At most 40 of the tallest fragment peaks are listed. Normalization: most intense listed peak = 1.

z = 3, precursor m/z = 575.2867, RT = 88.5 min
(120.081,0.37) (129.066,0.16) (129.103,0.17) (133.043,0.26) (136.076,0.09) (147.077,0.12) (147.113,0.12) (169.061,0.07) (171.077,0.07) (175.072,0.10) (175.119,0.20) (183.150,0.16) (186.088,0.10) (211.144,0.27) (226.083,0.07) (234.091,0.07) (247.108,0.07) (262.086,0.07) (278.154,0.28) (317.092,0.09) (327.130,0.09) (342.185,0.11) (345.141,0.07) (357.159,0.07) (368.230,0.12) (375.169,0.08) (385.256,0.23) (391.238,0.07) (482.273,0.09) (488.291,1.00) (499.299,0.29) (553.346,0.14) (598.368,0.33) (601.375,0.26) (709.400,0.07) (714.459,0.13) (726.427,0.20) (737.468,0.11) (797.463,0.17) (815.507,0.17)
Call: GQQYTDSFAQVNPLR
Probability: 99%
PTMs: none
Molecular formula: C75H114N22O25
Calculated monoisotopic mass: 1722.8325 Da
Mass error: +3.3 ppm
Intensity explained: 35%
Cleavages seen: 7 of 14
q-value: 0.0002
Neutral mass: 1722.838 Da
Peak assignments: {"120.081": "immonium F", "136.076": "immonium Y", "169.061": "b2-NH3", "175.119": "y1", "186.088": "b2", "368.230": "y3-NH3", "385.256": "y3", "482.273": "y4-NH3", "499.299": "y4", "598.368": "y5", "709.400": "y6-NH3", "726.427": "y6", "797.463": "y7"}
Another precursor seems to contribute: SSC(+57.02)TIIPLMK, charge 2, m/z 575.31; its peaks: y1 147.113, b2 175.072, y2 278.154, y3 391.238, y4 488.291, y5 601.375, y6 714.459, y7 815.507

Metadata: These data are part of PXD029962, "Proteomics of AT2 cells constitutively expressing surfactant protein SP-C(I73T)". The sample was prepared from Mus musculus. Experimental condition: strain: C57BL/6J; material: isolated lung alveolar type 2 cells; genotype: Sftpc I73T knock-in with Emc3 deletion in AT2 cells (I73T/CreERT;Emc3 flox/flox). The digest was prepared with trypsin. Acquisition: HCD on Q Exactive HF.